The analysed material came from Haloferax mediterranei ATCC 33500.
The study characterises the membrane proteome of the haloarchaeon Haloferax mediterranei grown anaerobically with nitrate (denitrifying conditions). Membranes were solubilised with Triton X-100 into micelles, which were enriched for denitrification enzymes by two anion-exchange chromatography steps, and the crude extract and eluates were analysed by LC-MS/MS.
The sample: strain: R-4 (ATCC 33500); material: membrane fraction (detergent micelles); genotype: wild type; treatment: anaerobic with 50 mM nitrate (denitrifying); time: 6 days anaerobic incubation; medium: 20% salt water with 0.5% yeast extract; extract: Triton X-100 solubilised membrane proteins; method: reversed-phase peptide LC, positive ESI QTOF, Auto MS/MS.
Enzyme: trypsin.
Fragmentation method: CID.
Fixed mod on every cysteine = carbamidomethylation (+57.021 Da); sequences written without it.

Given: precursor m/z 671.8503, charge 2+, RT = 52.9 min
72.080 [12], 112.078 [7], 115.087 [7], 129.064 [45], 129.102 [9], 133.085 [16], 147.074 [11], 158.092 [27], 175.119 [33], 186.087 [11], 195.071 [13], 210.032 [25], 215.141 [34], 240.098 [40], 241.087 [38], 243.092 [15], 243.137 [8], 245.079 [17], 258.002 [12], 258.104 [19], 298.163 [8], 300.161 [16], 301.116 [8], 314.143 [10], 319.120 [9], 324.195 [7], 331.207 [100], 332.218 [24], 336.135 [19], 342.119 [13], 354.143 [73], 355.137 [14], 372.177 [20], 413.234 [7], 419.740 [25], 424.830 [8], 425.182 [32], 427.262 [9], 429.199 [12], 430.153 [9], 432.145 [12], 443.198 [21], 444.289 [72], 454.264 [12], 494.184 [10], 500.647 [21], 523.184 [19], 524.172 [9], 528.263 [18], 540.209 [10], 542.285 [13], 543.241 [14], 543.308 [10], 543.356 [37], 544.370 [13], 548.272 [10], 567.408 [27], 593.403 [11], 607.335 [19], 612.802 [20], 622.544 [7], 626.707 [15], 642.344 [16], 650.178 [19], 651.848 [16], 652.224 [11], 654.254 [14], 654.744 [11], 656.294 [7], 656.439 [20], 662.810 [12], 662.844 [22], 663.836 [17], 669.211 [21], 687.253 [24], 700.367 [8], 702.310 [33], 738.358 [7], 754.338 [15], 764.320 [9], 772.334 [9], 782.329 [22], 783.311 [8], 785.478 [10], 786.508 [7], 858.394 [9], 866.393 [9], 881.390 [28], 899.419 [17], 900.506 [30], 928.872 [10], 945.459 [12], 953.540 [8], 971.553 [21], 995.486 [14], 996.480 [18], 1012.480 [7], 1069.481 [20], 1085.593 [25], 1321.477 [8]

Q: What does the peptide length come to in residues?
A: The peptide has 12 residues.

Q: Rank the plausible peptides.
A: EQNADEIVIGVR (prob. 99%)

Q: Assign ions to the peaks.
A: 72.08: immonium V | 158.09: y1-NH3 | 175.12: y1 | 186.09: NA internal | 240.10: b2-H2O | 258.10: b2 | 314.14: QNA internal | 331.21: y3 | 354.14: b3-H2O | 425.18: b4-H2O | 427.26: y4-NH3 | 430.15: NADE internal | 444.29: y4 | 540.21: b5-H2O | 543.31: y10++ | 543.36: y5 | 607.34: y11++ | 656.44: y6 | 662.84: parent-H2O++ | 687.25: b6 | 782.33: b7-H2O | 783.31: b7-NH3 | 785.48: y7 | 881.39: b8-H2O | 899.42: b8 | 900.51: y8 | 953.54: y9-H2O | 971.55: y9 | 995.49: b9-NH3 | 1012.48: b9 | 1085.59: y10

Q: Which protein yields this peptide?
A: Stress response protein (uspA, I3R7M7), residues 89 to 100.

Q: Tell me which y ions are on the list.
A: y1, y3, y4, y5, y6, y7, y8, y9, y10 and y11.

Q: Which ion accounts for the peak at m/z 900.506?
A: mz=900.506; ion=y8; description=the last 8 residues (DEIVIGVR), charge 1+

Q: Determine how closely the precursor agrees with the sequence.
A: The computed m/z is 671.8517; the error is therefore -2.1 ppm.